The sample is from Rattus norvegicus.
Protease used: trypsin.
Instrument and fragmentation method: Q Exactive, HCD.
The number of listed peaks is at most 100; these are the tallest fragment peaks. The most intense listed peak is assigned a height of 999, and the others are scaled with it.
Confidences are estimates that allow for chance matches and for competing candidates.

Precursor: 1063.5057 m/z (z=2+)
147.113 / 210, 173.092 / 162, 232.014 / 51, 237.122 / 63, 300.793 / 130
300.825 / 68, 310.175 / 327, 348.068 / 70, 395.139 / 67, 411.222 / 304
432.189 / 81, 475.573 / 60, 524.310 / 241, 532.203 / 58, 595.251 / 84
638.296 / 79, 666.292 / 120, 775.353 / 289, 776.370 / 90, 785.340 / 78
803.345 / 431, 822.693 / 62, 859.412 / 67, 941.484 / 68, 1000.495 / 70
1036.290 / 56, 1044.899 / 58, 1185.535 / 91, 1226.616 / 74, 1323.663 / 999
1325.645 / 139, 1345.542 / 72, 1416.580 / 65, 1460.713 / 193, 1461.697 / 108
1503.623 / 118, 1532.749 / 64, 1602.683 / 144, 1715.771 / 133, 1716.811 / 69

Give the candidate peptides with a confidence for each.
TAVC[Carbamidomethyl]YAHPGEVC[Carbamidomethyl]ASVLTYK
Probability: 99%

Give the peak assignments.
y1+ = 147.11; b2+ = 173.09; y2+ = 310.18; int C[Carbamidomethyl]YA = 395.14; y3+ = 411.22; b4+ = 432.19; y4+ = 524.31; b5+ = 595.25; a6+ = 638.30; b6+ = 666.29; a7+ = 775.35; b7-H2O+ = 785.34; b7+ = 803.35; y8+ = 941.48; b11+ = 1185.54; y11+ = 1226.62; y12+ = 1323.66; b12+ = 1345.54; b13+ = 1416.58; y13+ = 1460.71; b14+ = 1503.62; b15+ = 1602.68; b16+ = 1715.77